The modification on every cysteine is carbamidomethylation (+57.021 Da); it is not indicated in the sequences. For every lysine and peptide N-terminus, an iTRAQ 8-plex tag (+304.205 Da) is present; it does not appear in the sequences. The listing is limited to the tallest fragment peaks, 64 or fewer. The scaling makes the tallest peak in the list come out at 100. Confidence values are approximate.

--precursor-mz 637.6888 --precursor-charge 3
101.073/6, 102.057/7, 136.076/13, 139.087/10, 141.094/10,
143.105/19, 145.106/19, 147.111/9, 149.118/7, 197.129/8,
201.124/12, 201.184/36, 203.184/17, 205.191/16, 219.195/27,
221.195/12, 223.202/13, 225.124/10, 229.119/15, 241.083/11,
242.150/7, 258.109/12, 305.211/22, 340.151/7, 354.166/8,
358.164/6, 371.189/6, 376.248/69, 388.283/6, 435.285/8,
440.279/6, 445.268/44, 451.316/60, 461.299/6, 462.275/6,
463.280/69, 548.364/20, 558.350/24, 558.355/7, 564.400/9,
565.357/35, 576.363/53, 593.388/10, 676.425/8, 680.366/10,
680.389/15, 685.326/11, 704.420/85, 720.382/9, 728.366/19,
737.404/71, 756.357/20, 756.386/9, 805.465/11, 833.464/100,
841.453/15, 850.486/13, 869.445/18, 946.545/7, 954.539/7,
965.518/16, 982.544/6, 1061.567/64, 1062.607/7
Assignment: ASLQELDLGDNK
Estimated confidence: 0.99
Mods: only the fixed ones
Intensity explained: 64%
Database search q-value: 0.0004
Measured neutral mass: 1910.045 Da
Order taken from the database: none
Annotated peaks:
101.073/6 <?>, 102.057/7 <?>, 136.076/13 <?>, 139.087/10 <?>, 141.094/10 <?>,
143.105/19 <?>, 145.106/19 <?>, 147.111/9 <?>, 149.118/7 <?>, 197.129/8 <?>,
201.124/12 <internal-SL>, 201.184/36 <?>, 203.184/17 <?>, 205.191/16 <?>, 219.195/27 <?>,
221.195/12 <?>, 223.202/13 <?>, 225.124/10 <?>, 229.119/15 <internal-LD>, 241.083/11 <?>,
242.150/7 <internal-LQ>, 258.109/12 <internal-QE>, 305.211/22 <whole tag>, 340.151/7 <?>, 354.166/8 <?>,
358.164/6 <?>, 371.189/6 <internal-LQE>, 376.248/69 <b1>, 388.283/6 <?>, 435.285/8 <a2>,
440.279/6 <?>, 445.268/44 <b2-H2O>, 451.316/60 <y1>, 461.299/6 <?>, 462.275/6 <?>,
463.280/69 <b2>, 548.364/20 <a3>, 558.350/24 <?>, 558.355/7 <b3-H2O>, 564.400/9 <?>,
565.357/35 <y2>, 576.363/53 <b3>, 593.388/10 <?>, 676.425/8 <a4>, 680.366/10 <?>,
680.389/15 <y3>, 685.326/11 <?>, 704.420/85 <b4>, 720.382/9 <y4-NH3>, 728.366/19 <?>,
737.404/71 <y4>, 756.357/20 <?>, 756.386/9 <?>, 805.465/11 <a5>, 833.464/100 <b5>,
841.453/15 <?>, 850.486/13 <y5>, 869.445/18 <?>, 946.545/7 <b6>, 954.539/7 <?>,
965.518/16 <y6>, 982.544/6 <?>, 1061.567/64 <b7>, 1062.607/7 <?>

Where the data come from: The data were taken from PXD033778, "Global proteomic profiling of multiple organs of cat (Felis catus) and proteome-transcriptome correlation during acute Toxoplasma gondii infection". The sample was prepared from Felis catus. Experimental condition: time: 7 days post-infection. Digestion enzyme: trypsin. What were the spectra measured on? TripleTOF 5600.